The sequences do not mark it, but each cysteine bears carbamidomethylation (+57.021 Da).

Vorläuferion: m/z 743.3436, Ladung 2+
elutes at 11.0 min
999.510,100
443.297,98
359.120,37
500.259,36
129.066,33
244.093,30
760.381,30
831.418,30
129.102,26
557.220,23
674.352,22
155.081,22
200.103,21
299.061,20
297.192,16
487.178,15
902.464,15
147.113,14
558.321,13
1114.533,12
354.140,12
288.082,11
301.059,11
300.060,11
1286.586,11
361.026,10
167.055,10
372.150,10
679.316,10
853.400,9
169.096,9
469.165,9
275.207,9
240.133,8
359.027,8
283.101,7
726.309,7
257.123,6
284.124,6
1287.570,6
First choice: GAAGDDPAASDDPAKK - 99%
Chemical formula: C60H96N18O26
Theoretical neutral mass: 1484.6743 Da
Backbone bonds with an ion: 12 of 15
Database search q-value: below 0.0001
From protein: Isoamylase (iam, Q0RNW9)
Species: Frankia alni
Residues whose order the peaks leave open: G1-A2, S10-D11, P13-A14
Peak labels: 129.066 = b2+, 129.102 = y1-H2O+, 147.113 = y1+, 169.096 = internal-PA, 200.103 = b3+, 240.133 = internal-PAA, 244.093 = internal-AGD, 257.123 = b4+, 275.207 = y2+, 284.124 = internal-DPA, 288.082 = internal-GDD, 297.192 = internal-PAK, 354.140 = b5-H2O+, 359.120 = internal-AGDD, 372.150 = b5+, 443.297 = y4+, 469.165 = b6-H2O+, 487.178 = b6+, 500.259 = y10++, 557.220 = internal-PAASDD, 558.321 = y5+, 679.316 = y14++, 726.309 = b9+, 760.381 = y7+, 831.418 = y8+, 902.464 = y9+, 999.510 = y10+, 1114.533 = y11+, 1286.586 = y13+

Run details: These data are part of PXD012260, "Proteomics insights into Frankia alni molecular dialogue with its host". Biological source: Frankia alni ACN14a. Sample details: strain: ACN14a. Protein digestion was performed with trypsin. What were the spectra measured on? Q Exactive.